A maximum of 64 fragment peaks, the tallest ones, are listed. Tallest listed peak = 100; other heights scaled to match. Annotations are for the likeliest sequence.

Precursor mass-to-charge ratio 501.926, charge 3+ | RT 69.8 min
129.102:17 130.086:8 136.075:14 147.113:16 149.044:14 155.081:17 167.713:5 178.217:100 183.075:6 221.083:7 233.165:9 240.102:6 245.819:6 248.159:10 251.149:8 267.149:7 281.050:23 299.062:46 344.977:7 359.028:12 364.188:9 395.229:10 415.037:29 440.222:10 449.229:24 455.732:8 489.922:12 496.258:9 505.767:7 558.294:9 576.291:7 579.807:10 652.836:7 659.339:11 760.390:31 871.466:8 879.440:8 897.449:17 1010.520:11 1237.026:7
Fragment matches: y1 = 147.113, y2 = 248.159, y3 = 395.229, y4 = 558.294, y5 = 659.339, y6 = 760.390, y7 = 897.449, y7(2+) = 449.229, y8 = 1010.520, y8(2+) = 505.767, y10(2+) = 652.836, y1-H2O = 129.102, y1-NH3 = 130.086, y7-H2O = 879.440, y7-H2O(2+) = 440.222, b2-NH3 = 183.075, b6-NH3(2+) = 364.188, p-NH3(3+) = 496.258, imm. Y = 136.075
First choice: QAFFLHTTYFTK
Confidence in the match: 99%
Modified residues: none
Formula: C74H102N16O18
Theoretical neutral mass: 1502.7558 Da
Bond coverage: 9 of 11
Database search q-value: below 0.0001
Source protein: Metastasis-associated protein MTA3 (MTA3, Q9BTC8)
Location: 466-477
Species: Homo sapiens
Measured neutral mass: 1502.756 Da

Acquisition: Sample organism: Homo sapiens. The study maps ubiquitylation sites in the ubiquitin ligase mysterin by ubiquitin remnant (K-ε-GG) profiling. HEK293T cells transiently expressed FLAG-tagged wild-type mysterin or its RING finger, RZ finger, ATPase, or combined mutants, or an empty mock control, each in duplicate. Sample conditions: strain: HEK293T; material: cells; genotype: mysterin RING finger mutant (H4014N) overexpression; extract: K-ε-GG ubiquitin remnant peptide enrichment. Digest: trypsin. Recorded with HCD fragmentation (instrument: Orbitrap Fusion Lumos).